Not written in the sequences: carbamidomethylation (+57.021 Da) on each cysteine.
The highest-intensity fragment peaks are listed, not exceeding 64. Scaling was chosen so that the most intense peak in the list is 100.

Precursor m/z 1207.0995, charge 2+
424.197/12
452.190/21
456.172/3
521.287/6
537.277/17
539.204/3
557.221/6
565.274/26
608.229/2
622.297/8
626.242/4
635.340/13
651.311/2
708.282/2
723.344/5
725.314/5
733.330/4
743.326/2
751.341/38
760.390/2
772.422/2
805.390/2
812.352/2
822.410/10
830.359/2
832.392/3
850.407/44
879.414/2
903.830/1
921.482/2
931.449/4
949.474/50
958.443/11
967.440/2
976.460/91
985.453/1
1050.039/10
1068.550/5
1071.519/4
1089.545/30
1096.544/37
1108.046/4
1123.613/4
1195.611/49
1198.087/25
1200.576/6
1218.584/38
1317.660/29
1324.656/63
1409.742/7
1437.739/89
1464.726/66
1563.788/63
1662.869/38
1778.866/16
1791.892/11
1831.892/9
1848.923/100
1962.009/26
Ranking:
1. AQDHLGEVVFVELPEDNTSVSK (prob. 0.99)
Theoretical neutral mass: 2412.1809 Da
Precursor mass error: +1.5 ppm
Share of listed intensity explained: 96%
Cleavages seen: 14 of 21
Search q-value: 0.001
Explained peaks: y17 at 1848.923 | y9 at 976.460 | b13 at 1437.739 | y13 at 1464.726 | b12 at 1324.656 | y14 at 1563.788 | b9 at 949.474 | b11 at 1195.611 | b8 at 850.407 | b7 at 751.341 | y15 at 1662.869 | y11 at 1218.584 | b10 at 1096.544 | y10 at 1089.545 | y12 at 1317.660 | y18 at 1962.009 | b5 at 565.274 | parent-H2O++ at 1198.087 | b4 at 452.190 | a5 at 537.277 | b16 at 1778.866 | y6 at 635.340 | a4 at 424.197 | y16 at 1791.892 | y9-H2O at 958.443 | y19++ at 1050.039 | a8 at 822.410 | y17-NH3 at 1831.892 | b6 at 622.297 | a13 at 1409.742 | y5 at 521.287 | y11-H2O at 1200.576 | int PEDNT at 557.221 | a10 at 1068.550 | a7 at 723.344 | b7-H2O at 733.330 | int PEDN at 456.172 | b8-H2O at 832.392 | a9 at 921.482 | y8 at 879.414

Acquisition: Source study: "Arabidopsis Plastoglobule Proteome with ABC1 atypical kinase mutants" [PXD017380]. Species: Arabidopsis thaliana. Sample details: strain: Col-0; time: 2.5 weeks growth; medium: soil, 16 hour photoperiod. Enzyme: trypsin. MS/MS acquired on Q Exactive.